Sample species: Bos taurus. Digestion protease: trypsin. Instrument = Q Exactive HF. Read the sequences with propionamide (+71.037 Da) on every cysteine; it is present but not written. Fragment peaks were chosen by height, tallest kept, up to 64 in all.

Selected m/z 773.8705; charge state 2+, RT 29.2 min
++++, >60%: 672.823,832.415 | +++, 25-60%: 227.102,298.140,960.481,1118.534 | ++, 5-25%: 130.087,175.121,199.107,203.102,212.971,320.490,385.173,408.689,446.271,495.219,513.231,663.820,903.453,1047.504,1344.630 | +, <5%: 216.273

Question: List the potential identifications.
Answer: TTPEASGAPSSDAISR
ID confidence: 99%

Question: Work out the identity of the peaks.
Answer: 175.121 y1, 199.107 int(TP), 203.102 b2, 227.102 int(PE), 298.140 int(PEA), 385.173 int(PEAS), 446.271 y4, 513.231 int(PEASGA), 663.820 y14-H2O²⁺, 672.823 y14²⁺, 832.415 y8, 903.453 y9, 960.481 y10, 1047.504 y11, 1118.534 y12, 1344.630 y14

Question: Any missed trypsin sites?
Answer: No.

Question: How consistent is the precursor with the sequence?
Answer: The calculated value is m/z 773.8708, and the resulting error is -0.4 ppm.